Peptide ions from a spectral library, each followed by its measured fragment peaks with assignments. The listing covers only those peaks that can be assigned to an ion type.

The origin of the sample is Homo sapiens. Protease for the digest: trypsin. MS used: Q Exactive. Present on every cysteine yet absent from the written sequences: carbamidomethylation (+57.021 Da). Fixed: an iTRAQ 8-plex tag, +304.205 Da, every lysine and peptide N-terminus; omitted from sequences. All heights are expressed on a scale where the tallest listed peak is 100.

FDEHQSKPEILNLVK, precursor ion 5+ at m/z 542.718
110.07/71 [imm. H],
227.10/22 [int PE],
228.13/9 [int LN],
305.21/17 [intact tag],
340.19/12 [int PEI],
417.21/10 [b4^2],
451.32/100 [y1],
481.24/16 [b5^2],
494.27/34 [b7^3],
550.38/26 [y2],
567.31/43 [b2],
569.63/48 [b9^3],
607.33/24 [b10^3],
683.04/14 [b12^3],
696.35/15 [b3],
740.90/19 [b7^2]
ID confidence: almost certain

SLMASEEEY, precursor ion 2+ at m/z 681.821
102.06/85 [imm. E],
104.05/22 [imm. M],
136.08/96 [imm. Y],
182.08/100 [y1],
189.09/15 [int SE-28],
199.07/17 [int SE-18],
217.08/27 [int SE],
231.10/14 [int EE-28],
241.08/49 [int EE-18],
259.09/49 [int EE],
293.11/61 [y2-18],
392.24/50 [b1],
477.33/16 [a2],
487.31/23 [b2-18],
505.32/83 [b2],
608.37/22 [a3],
636.37/87 [b3],
707.40/58 [b4],
776.42/34 [b5-18],
794.43/24 [b5],
905.47/14 [b6-18],
923.47/27 [b6],
1052.52/18 [b7]
ID confidence: almost certain

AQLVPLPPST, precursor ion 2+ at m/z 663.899
304.15/31 [y3],
305.21/23 [intact tag],
376.25/28 [b1],
401.20/100 [y4],
504.30/37 [b2],
589.39/14 [a3],
617.39/62 [b3],
716.46/65 [b4],
926.59/16 [b6]
ID confidence: almost certain